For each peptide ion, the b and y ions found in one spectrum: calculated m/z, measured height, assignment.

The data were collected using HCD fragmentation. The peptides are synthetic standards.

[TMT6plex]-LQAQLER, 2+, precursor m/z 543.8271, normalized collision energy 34
```
(175.119 | 100) y1
(304.162 | 5) y2
(343.254 | 30) b1
(417.246 | 4) y3
(471.313 | 25) b2
(542.350 | 24) b3
(545.304 | 5) y4
(616.341 | 13) y5
(670.409 | 54) b4
(744.400 | 32) y6
(783.493 | 29) b5
(912.535 | 42) b6
```

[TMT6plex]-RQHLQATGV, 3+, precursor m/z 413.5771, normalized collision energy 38
```
(118.086 | 23) y1
(175.108 | 20) y2
(257.669 | 2) b2^2
(326.198 | 31) b3^2
(382.740 | 37) b4^2
(386.271 | 3) b1
(446.769 | 100) b5^2
(482.288 | 21) b6^2
(514.330 | 3) b2
(532.812 | 3) b7^2
(561.323 | 8) b8^2
(651.389 | 8) b3
(764.473 | 5) b4
```

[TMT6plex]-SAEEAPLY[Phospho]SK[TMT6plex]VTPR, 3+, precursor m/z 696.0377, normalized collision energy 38
```
(175.119 | 34) y1
(272.172 | 100) y2
(317.202 | 28) b1
(373.219 | 39) y3
(388.239 | 21) b2
(415.276 | 7) y5^2
(458.793 | 11) y6^2
(472.288 | 12) y4
(517.282 | 38) b3
(580.307 | 8) y7^2
(646.325 | 77) b4
(685.376 | 66) y9^2
(717.362 | 85) b5
(720.894 | 35) y10^2
(785.416 | 5) y11^2
(807.913 | 13) b10^2
(814.414 | 2) b6
(829.546 | 2) y5
(857.447 | 15) b11^2
(885.455 | 8) y13^2
(907.971 | 10) b12^2
(927.498 | 9) b7
(956.497 | 19) b13^2
(1159.607 | 3) y7
(1272.691 | 2) y8
(1369.744 | 10) y9
(1440.781 | 2) y10
```

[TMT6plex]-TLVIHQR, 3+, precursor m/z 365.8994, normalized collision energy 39
```
(175.119 | 34) y1
(220.622 | 22) y3^2
(277.164 | 1) y4^2
(303.178 | 32) y2
(331.218 | 84) b1
(440.236 | 47) y3
(444.302 | 100) b2
(543.370 | 27) b3
(553.320 | 14) y4
(652.389 | 2) y5
(656.454 | 2) b4
```

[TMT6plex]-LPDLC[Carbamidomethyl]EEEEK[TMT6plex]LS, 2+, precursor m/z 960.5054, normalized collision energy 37
```
(343.254 | 100) b1
(555.334 | 46) b3
(576.392 | 22) y3
(668.418 | 8) b4
(705.434 | 11) y4
(789.382 | 6) y11^2
(828.449 | 3) b5
(834.477 | 14) y5
(851.442 | 17) b10^2
(907.984 | 8) b11^2
(957.491 | 4) b6
(963.520 | 9) y6
(1086.534 | 4) b7
(1092.562 | 5) y7
(1215.576 | 5) b8
(1252.593 | 6) y8
(1344.619 | 4) b9
(1365.677 | 12) y9
(1577.757 | 18) y11
```

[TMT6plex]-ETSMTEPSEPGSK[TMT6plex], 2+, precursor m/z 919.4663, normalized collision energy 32
```
(359.213 | 21) b1
(376.276 | 13) y1
(460.260 | 14) b2
(463.308 | 6) y2
(520.329 | 3) y3
(547.292 | 14) b3
(617.382 | 100) y4
(678.333 | 19) b4
(746.425 | 6) y5
(779.381 | 21) b5
(833.457 | 5) y6
(908.423 | 66) b6
(930.509 | 73) y7
(1005.476 | 3) b7
(1059.552 | 9) y8
(1092.508 | 5) b8
(1160.600 | 11) y9
(1221.551 | 31) b9
(1291.640 | 4) y10
(1375.625 | 1) b11
(1378.672 | 5) y11
(1462.657 | 2) b12
(1479.720 | 7) y12
```

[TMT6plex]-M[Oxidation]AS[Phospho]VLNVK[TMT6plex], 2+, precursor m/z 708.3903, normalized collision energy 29
```
(376.276 | 100) y1
(377.206 | 47) b1
(448.243 | 27) b2
(475.344 | 35) y2
(589.387 | 58) y3
(615.241 | 4) b3
(702.471 | 60) y4
(714.310 | 3) b4
(801.540 | 53) y5
(827.394 | 8) b5
(941.436 | 5) b6
(968.538 | 5) y6
(1039.575 | 7) y7
(1040.505 | 6) b7
```

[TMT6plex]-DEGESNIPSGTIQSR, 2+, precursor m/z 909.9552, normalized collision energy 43
```
(175.119 | 53) y1
(262.151 | 15) y2
(345.197 | 90) b1
(390.210 | 9) y3
(474.240 | 46) b2
(503.294 | 12) y4
(531.261 | 36) b3
(604.341 | 2) y5
(660.304 | 64) b4
(747.336 | 43) b5
(845.448 | 28) y8
(861.379 | 100) b6
(958.532 | 4) y9
(974.463 | 15) b7
(1072.575 | 2) y10
(1345.671 | 4) y13
(1474.713 | 4) y14
```

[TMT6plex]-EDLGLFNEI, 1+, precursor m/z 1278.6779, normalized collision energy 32
```
(359.213 | 23) b1
(375.187 | 2) y3
(474.240 | 100) b2
(522.256 | 1) y4
(587.324 | 40) b3
(644.345 | 81) b4
(757.429 | 80) b5
(805.445 | 1) y7
(904.498 | 43) b6
(1018.541 | 34) b7
(1147.583 | 29) b8
```

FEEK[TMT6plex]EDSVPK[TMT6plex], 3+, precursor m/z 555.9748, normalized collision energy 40
```
(237.168 | 16) y2^2
(277.118 | 10) b2
(376.276 | 27) y1
(382.213 | 2) b4^2
(406.161 | 1) b3
(473.328 | 100) y2
(572.397 | 2) y3
(630.882 | 2) y7^2
(659.429 | 5) y4
(695.403 | 2) y8^2
(763.419 | 3) b4
(774.456 | 2) y5
(892.461 | 2) b5
(1007.488 | 5) b6
(1094.520 | 3) b7
```

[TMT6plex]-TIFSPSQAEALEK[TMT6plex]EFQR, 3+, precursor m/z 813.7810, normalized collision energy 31
```
(175.119 | 67) y1
(303.178 | 10) y2
(331.218 | 72) b1
(444.302 | 64) b2
(450.246 | 49) y3
(468.777 | 69) y5^2
(533.298 | 8) y6^2
(579.289 | 15) y4
(589.840 | 10) y7^2
(591.370 | 59) b3
(625.359 | 82) y8^2
(678.402 | 100) b4
(689.880 | 15) y9^2
(789.428 | 15) y11^2
(832.944 | 5) y12^2
(862.487 | 21) b6
(881.470 | 74) y13^2
(924.986 | 62) y14^2
(931.027 | 28) b13^2
(936.546 | 18) y5
(990.546 | 18) b7
(995.549 | 59) b14^2
(998.521 | 97) y15^2
(1055.062 | 69) y16^2
(1061.583 | 10) b8
(1065.589 | 23) y6
(1069.083 | 18) b15^2
(1133.112 | 67) b16^2
(1178.673 | 18) y7
(1190.625 | 31) b9
(1249.710 | 18) y8
(1261.663 | 10) b10
(1374.747 | 5) b11
(1378.753 | 13) y9
(1449.790 | 10) y10
(1503.789 | 13) b12
(1761.933 | 5) y13
```